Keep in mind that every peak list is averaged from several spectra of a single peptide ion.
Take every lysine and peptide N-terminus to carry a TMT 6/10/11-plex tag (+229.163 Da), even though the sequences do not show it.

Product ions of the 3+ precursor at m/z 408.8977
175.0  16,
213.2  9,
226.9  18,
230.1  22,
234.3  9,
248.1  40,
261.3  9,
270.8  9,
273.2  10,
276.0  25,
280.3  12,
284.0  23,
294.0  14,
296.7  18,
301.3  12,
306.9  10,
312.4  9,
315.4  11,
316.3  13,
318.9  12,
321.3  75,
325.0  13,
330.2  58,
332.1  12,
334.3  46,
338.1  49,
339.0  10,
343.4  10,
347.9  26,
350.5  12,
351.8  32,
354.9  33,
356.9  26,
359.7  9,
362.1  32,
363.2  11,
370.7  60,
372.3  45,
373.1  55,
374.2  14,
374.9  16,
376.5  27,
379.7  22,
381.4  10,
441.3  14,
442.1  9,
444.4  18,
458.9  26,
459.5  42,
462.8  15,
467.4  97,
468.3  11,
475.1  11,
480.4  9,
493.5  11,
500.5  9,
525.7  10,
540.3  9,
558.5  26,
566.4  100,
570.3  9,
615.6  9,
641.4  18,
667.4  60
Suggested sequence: TQVTVEYR, very high, 99%
Chemical formula: C51[13C]4H90N13[15N]O17
Theoretical neutral mass: 1223.6713 Da
Matched intensity: 41%
Residues whose order the peaks leave open: T1-Q2, Y7-R8
Peak labels:
338.1: y2
467.4: y3
566.4: y4
284.0: y4++
667.4: y5
334.3: y5++
459.5: b2
558.5: b3
330.2: b4++
444.4: b6++
441.3: b2-H2O
321.3: b4-H2O++ or y2-NH3
468.3: y3 isotope

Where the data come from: The sample originates from Zea mays. Fragmented by CID. Fragment tolerance: 0.5 m/z.